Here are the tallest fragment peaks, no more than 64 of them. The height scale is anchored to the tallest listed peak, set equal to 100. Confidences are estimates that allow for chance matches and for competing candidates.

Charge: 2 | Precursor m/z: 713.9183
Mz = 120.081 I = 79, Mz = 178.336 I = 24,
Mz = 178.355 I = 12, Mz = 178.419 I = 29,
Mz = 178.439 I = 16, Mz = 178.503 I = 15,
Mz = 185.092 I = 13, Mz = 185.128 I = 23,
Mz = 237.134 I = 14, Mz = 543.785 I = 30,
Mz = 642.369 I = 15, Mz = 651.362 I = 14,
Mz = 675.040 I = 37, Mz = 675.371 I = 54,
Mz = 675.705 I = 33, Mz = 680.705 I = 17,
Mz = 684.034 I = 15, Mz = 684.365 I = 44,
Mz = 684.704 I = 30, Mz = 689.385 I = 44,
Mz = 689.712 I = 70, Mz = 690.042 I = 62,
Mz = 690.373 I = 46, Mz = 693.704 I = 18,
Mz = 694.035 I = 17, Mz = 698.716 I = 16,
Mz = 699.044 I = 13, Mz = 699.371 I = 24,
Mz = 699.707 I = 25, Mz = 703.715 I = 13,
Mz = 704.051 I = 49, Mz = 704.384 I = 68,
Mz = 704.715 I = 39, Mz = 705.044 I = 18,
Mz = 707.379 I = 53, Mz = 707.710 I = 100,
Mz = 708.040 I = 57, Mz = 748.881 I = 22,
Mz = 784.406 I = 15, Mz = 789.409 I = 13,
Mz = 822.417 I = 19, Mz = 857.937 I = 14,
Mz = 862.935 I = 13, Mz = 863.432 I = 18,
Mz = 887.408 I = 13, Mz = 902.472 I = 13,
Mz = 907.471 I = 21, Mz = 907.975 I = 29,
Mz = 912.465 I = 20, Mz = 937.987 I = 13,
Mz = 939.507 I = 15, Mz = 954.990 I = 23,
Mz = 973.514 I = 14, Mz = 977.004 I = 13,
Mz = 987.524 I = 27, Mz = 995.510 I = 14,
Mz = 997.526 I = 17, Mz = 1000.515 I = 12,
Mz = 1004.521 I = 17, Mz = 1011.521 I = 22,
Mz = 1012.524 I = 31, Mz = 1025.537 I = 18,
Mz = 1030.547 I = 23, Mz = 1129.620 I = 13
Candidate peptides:
1) LALVNNLQIVDSK | strong, 90%
Mods: none | Chemical formula: C63H111N17O20 | Calculated monoisotopic mass: 1425.8191 Da | Precursor error: +2.0 ppm | Backbone bonds with an ion: 4 of 12 | Protein: RAB11-binding protein RELCH (Relch, Q148V7) | Location: 1093-1105 | Species: Mus musculus | Measured neutral mass: 1425.822 Da | Order not fixed by the main ion series: L1-A2, N5-L7, Q8-K13
What each peak is: 689.385 = y6 | 1030.547 = y9 +NNL | 1129.620 = y10 +V | 185.128 = b2 +LA | 1012.524 = y9-H2O

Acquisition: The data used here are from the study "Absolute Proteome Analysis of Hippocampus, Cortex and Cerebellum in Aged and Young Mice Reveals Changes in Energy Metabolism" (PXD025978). The sample was sourced from Mus musculus. Sample conditions: strain: C57BL/10J; extract: SDS lysate, MED FASP LysC and trypsin digest. For digestion, trypsin was used. Run on Q Exactive HF, fragmented with HCD.